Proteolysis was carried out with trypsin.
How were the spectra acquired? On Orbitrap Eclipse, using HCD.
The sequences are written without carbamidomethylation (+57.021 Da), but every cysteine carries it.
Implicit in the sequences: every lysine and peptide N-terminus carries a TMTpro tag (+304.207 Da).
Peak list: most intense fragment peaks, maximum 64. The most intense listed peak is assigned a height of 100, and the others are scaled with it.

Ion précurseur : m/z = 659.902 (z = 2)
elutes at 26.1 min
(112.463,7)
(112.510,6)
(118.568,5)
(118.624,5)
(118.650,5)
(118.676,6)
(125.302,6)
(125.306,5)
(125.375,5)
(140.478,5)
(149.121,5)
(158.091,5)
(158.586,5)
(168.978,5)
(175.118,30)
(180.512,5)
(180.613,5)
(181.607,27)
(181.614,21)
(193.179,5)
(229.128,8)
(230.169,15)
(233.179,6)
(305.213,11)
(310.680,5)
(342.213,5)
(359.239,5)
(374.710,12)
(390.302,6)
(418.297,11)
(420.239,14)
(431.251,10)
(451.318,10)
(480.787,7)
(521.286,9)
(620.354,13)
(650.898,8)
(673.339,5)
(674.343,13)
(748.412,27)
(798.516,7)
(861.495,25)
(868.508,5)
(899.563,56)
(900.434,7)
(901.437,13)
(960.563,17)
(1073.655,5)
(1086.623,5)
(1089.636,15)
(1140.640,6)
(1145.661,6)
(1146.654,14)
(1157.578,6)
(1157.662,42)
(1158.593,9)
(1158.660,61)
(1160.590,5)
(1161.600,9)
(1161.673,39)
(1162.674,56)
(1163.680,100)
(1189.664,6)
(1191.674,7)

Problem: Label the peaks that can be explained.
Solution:
- y8, 899.56
- y1, 175.12
- b4, 748.41
- b5, 861.50
- b6, 960.56
- b1, 420.24
- b3, 620.35
- tag ion, 305.21
- b2, 521.29
- p-H2O²⁺, 650.90
- y2-NH3, 229.13
- y7, 798.52
- b7, 1073.66
- y1-NH3, 158.09
- y3, 359.24
- y3-NH3, 342.21

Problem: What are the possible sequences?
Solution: DTVQLVIAR (0.99)

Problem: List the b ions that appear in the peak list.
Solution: b1, b2, b3, b4, b5, b6 and b7.

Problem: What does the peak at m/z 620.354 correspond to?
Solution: m/z 620.354 corresponds to b3, i.e. the first 3 residues (DTV), charge 1+.

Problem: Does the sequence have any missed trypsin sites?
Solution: Zero missed sites.